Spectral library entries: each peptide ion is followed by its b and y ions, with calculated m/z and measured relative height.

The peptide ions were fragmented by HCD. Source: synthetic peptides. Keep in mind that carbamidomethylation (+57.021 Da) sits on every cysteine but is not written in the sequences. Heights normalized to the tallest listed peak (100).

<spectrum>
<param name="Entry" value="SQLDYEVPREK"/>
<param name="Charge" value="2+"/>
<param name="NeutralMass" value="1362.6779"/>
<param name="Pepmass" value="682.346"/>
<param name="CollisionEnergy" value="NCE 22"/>
<Mz>147.113 216.098 276.155 329.182 432.257 444.209 460.745 518.259 529.309 544.772 574.801 607.272 609.293 628.378 638.830 736.315 757.420 835.383 920.484 1035.510 1088.537 1148.595 1217.580</Mz>
<relInt>4 89 2 26 4 34 3 4 100 1 51 14 3 39 8 23 36 29 44 51 2 46 4</relInt>
<annotation>"y1" "b2" "y2" "b3" "y3" "b4" "y7++" "y8++" "y4" "b9++" "y9++" "b5" "b10++" "y5" "y10++" "b6" "y6" "b7" "y7" "y8" "b9" "y9" "b10"</annotation>
</spectrum>

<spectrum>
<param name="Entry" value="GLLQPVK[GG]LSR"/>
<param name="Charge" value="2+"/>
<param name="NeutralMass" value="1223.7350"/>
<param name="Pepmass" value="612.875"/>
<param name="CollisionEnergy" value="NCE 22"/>
<Mz>171.113 175.119 262.151 284.197 375.235 407.251 412.255 471.280 527.822 608.377 617.373 716.441 813.494 850.515 941.553 963.599 1050.631 1054.637</Mz>
<relInt>4 2 3 19 3 6 20 12 18 2 4 2 100 2 16 2 1 2</relInt>
<annotation>"b2" "y1" "y2" "b3" "y3" "y6++" "b4" "y7++" "y8++" "b6" "y4" "y5" "y6" "b7" "y7" "b8" "b9" "y8"</annotation>
</spectrum>

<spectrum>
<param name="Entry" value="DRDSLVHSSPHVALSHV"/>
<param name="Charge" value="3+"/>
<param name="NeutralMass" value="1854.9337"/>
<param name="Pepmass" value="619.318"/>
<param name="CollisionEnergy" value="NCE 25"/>
<Mz>801.405 859.478</Mz>
<relInt>100 100</relInt>
<annotation>"b15++" "y8"</annotation>
</spectrum>

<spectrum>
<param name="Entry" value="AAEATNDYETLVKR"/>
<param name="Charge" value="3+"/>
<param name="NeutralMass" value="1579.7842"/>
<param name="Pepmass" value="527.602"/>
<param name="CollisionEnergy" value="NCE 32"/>
<Mz>143.081 175.119 272.124 303.214 308.711 343.161 373.232 402.282 454.764 512.277 515.366 569.299 616.414 619.822 655.341 719.862 745.457 755.381 908.520 1023.547 1137.590 1238.638</Mz>
<relInt>100 43 28 26 9 3 9 31 35 32 27 57 61 79 71 36 76 14 72 51 37 11</relInt>
<annotation>"b2" "y1" "b3" "y2" "y5++" "b4" "y6++" "y3" "y7++" "y8++" "y4" "y9++" "y5" "y10++" "y11++" "y12++" "y6" "y13++" "y7" "y8" "y9" "y10"</annotation>
</spectrum>

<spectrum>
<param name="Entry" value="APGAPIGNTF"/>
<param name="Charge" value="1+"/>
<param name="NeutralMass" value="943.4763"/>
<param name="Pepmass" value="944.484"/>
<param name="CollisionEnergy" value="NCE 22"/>
<Mz>226.119 297.156 394.208 438.198 507.293 564.314 648.335 678.357 719.372 776.394 779.405 873.446</Mz>
<relInt>2 4 3 1 23 9 100 12 7 13 15 12</relInt>
<annotation>"b3" "b4" "b5" "y4" "b6" "b7" "y6" "b8" "y7" "y8" "b9" "y9"</annotation>
</spectrum>

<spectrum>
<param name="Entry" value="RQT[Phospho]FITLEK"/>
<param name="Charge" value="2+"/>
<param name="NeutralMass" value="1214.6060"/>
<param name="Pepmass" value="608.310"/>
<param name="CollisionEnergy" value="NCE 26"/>
<Mz>147.113 276.155 285.167 389.239 414.194 466.181 490.287 603.371 613.249 726.333 750.440 827.381 931.454 940.465 1069.508</Mz>
<relInt>77 61 24 30 13 36 65 18 8 58 100 23 7 30 94</relInt>
<annotation>"y1" "y2" "b2" "y3" "b6++" "b3" "y4" "y5" "b4" "b5" "y6" "b6" "y7" "b7" "b8"</annotation>
</spectrum>

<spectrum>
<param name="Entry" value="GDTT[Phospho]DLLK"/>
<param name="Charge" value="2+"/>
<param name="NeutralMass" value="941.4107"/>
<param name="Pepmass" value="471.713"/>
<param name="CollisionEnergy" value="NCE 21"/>
<Mz>147.113 173.056 260.197 274.103 373.281 385.688 443.202 488.308 570.144 669.322 683.228 770.370 796.312</Mz>
<relInt>100 58 35 15 9 59 30 18 10 18 11 76 19</relInt>
<annotation>"y1" "b2" "y2" "b3" "y3" "y6++" "y7++" "y4" "b5" "y5" "b6" "y6" "b7"</annotation>
</spectrum>

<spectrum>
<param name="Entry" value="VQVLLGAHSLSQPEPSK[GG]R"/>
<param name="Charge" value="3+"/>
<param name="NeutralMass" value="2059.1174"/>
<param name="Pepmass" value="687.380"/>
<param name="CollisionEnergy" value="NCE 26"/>
<Mz>175.119 228.134 301.174 327.203 414.222 440.287 553.371 601.342 617.351 690.355 730.384 754.384 810.926 827.437 867.468 917.003 981.032 1018.604 1105.636 1155.612 1233.695 1242.644</Mz>
<relInt>4 78 9 30 44 13 3 68 4 6 7 31 40 89 57 100 6 5 10 4 19 4</relInt>
<annotation>"y1" "b2" "y4++" "b3" "y6++" "b4" "b5" "y4" "b12++" "y11++" "y5" "y13++" "y14++" "y6" "y15++" "y16++" "y17++" "b10" "b11" "y9" "b12" "y10"</annotation>
</spectrum>

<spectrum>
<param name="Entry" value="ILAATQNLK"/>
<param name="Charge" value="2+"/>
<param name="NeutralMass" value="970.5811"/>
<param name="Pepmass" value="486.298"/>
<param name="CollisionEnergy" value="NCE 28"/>
<Mz>147.113 227.175 298.213 374.240 429.756 502.298 603.346 674.383 745.420 858.504</Mz>
<relInt>1 29 6 3 2 3 12 20 100 17</relInt>
<annotation>"y1" "b2" "b3" "y3" "y8++" "y4" "y5" "y6" "y7" "y8"</annotation>
</spectrum>

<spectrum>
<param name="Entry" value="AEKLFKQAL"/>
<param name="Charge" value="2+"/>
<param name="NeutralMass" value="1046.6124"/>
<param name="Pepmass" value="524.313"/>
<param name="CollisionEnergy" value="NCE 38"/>
<Mz>132.102 201.087 203.139 329.182 331.198 359.218 423.248 442.266 458.766 459.293 589.334 606.361 717.429 719.445 845.488 847.540 916.525</Mz>
<relInt>100 64 47 23 26 8 9 79 4 48 32 32 9 14 5 13 2</relInt>
<annotation>"y1" "b2" "y2" "b3" "y3" "b6++" "b7++" "b4" "b8++" "y4" "b5" "y5" "b6" "y6" "b7" "y7" "b8"</annotation>
</spectrum>